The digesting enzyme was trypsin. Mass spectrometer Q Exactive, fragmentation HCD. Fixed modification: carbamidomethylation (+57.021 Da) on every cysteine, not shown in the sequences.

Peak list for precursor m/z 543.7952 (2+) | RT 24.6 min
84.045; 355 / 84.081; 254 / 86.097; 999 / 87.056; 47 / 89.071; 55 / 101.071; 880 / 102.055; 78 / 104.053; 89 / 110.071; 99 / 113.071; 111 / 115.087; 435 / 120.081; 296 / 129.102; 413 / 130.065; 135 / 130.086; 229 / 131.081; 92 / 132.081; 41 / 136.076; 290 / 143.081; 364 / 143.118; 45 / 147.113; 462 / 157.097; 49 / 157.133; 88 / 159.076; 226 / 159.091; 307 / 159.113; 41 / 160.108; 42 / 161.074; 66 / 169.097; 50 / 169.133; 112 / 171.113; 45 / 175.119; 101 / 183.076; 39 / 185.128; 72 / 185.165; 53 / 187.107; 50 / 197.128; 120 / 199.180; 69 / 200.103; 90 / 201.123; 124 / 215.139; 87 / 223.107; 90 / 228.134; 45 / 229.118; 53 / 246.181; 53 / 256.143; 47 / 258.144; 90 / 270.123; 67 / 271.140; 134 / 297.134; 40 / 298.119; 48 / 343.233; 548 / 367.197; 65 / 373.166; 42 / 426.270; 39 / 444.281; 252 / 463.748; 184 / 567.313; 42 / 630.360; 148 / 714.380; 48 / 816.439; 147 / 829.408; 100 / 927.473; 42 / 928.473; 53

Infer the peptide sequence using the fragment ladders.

A precursor at m/z 543.7952 with charge 2+ means a neutral mass of 1085.576 Da.

The y-ion series, read from the C-terminus, with a start of 19.018 (water plus a proton):
y1 147.113: +128.095 = K
y2 246.181: +99.068 = V
y3 343.233: +97.052 = P
y4 444.281: +101.048 = T
y5 630.360: +186.079 = W
y6 816.439: +186.079 = W
Remainder from the last y ion to MH+: 270.14 = perhaps N + R (order unknown)

The b-ion series, read from the N-terminus, with a start of 1.007 (one proton):
b2 143.081: +142.074 = a mass that would fit A + A
b3 271.140: +128.059 = Q

That gives <gap 142.074>QWWTPVK; these steps do not settle the rest.

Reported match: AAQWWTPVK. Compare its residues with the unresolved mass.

Gap 142.074 -> AA (142.074)
Whole peptide: calculated 1085.566 Da, measured 1085.576.

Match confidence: high, 90%
Peaks accounted for:
101.07 → imm Q
343.23 → y3
147.11 → y1
115.09 → a2
129.10 → y1-H2O
143.08 → b2
84.05 → imm Q-NH3
159.09 → imm W
84.08 → imm K-NH3
444.28 → y4
130.09 → y1-NH3
463.75 → y7-H2O²⁺
630.36 → y5
816.44 → y6
271.14 → b3
246.18 → y2
927.47 → y7-NH3
426.27 → y4-H2O